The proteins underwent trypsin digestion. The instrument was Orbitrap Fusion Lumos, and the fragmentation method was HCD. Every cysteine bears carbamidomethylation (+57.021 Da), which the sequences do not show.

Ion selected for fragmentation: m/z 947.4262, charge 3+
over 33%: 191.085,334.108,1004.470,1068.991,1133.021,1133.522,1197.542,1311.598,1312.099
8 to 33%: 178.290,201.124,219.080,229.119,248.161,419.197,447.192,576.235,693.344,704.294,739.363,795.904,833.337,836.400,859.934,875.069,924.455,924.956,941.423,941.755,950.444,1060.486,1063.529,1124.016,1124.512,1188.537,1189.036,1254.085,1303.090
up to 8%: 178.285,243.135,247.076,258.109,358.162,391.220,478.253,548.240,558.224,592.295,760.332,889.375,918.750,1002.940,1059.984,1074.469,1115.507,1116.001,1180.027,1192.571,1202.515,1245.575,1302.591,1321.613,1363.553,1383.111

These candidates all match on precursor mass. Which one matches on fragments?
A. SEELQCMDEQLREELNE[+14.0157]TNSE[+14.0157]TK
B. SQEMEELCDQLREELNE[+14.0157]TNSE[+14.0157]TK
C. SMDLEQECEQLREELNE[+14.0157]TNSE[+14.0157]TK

C

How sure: 90%
Fragment assignments:
| m/z | ion |
|---|---|
| 1133.522 | y18^2+ iso1 |
| 1312.099 | y21^2+ iso1 |
| 334.108 | b3 |
| 1197.542 | y19^2+ |
| 1133.021 | y18^2+ |
| 1311.598 | y21^2+ |
| 1068.991 | y17^2+ |
| 1004.470 | y16^2+ |
| 191.085 | a2 |
| 1124.512 | y18-NH3^2+ |
| 941.755 | prec-NH3^3+ |
| 219.080 | b2 |
| 950.444 | y8 |
| 1189.036 | y19-NH3^2+ |
| 1254.085 | y20^2+ |
| 739.363 | y12^2+ |
| 576.235 | b5 |
| 447.192 | b4 |
| 924.956 | y15^2+ iso1 |
| 201.124 | int(DL-CO) |
| 1060.486 | y17-NH3^2+ |
| 693.344 | y6 |
| 859.934 | y14^2+ |
| 1188.537 | y19-H2O^2+ |
| 1063.529 | y9 |
| 419.197 | a4 |
| 248.161 | y2 |
| 924.455 | y15^2+ |
| 941.423 | prec-H2O^3+ |
| 836.400 | y7 |
| 1303.090 | y21-NH3^2+ |
| 1124.016 | y18-H2O^2+ |
| 795.904 | y13^2+ |
| 229.119 | int(DL) |
| 704.294 | b6 |
| 833.337 | b7 |
| 889.375 | b14^2+ |
| 478.253 | y4 |
| 358.162 | int(DLE) |
| 558.224 | b5-H2O |
| 592.295 | y5 |
| 1074.469 | b17^2+ |
| 1059.984 | y17-H2O^2+ |
| 1245.575 | y20-NH3^2+ |
| 258.109 | int(EQ) |
| 247.076 | int(MD) |
| 1321.613 | y11 |
| 1302.591 | y21-H2O^2+ |
| 1002.940 | b16^2+ |
| 243.135 | int(LE) |
| 760.332 | b12^2+ |
| 548.240 | a5 |
| 1363.553 | b11 |
| 1192.571 | y10 |
| 391.220 | y3 |